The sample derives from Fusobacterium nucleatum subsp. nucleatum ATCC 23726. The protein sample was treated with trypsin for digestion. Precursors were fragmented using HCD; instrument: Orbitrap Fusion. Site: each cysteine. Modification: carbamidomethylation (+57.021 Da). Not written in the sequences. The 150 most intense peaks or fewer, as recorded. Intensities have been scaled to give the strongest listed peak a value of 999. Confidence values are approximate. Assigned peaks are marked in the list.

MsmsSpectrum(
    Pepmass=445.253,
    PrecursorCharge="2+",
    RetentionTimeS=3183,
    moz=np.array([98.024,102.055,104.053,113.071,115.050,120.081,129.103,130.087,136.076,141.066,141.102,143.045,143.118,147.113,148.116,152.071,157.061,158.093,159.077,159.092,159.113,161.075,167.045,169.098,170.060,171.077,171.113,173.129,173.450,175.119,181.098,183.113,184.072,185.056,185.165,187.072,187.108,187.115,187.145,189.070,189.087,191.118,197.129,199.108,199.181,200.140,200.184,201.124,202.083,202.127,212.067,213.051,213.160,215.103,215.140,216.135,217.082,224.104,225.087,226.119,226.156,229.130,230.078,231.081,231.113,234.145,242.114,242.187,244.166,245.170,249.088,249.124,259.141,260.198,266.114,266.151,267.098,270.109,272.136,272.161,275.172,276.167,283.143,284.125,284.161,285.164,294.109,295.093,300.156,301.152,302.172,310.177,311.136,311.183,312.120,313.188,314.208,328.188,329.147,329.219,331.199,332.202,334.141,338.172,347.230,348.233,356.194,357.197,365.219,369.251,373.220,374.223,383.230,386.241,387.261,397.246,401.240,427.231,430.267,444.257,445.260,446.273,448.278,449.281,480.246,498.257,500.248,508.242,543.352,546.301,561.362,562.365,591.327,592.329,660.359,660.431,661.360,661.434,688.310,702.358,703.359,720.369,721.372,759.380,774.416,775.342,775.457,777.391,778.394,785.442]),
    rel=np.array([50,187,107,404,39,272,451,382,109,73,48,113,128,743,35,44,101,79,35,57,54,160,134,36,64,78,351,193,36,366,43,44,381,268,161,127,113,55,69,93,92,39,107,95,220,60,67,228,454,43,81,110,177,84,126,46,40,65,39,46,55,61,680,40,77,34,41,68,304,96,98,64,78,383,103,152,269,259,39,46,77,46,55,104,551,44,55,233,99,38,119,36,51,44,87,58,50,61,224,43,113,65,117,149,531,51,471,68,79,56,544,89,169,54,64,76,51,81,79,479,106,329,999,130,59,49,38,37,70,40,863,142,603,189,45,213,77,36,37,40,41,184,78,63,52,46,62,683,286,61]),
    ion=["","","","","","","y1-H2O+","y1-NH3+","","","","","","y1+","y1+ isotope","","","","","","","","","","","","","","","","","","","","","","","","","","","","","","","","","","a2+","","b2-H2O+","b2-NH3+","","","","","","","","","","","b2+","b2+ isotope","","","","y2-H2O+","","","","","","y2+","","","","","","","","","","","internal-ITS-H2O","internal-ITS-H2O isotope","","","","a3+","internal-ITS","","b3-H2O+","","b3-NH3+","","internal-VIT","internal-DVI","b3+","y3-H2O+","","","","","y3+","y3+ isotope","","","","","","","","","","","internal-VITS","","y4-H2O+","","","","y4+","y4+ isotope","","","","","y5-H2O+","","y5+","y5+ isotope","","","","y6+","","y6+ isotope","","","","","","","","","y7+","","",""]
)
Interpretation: NDVITSIK (0.99)
PTMs: none; Calculated mass: 888.4916 Da; Cleavages seen: 7 of 7; Protein match: Uncharacterized protein (HMPREF0397_1010, D5RCS5); Residues: 46-53; Protein's organism: Fusobacterium nucleatum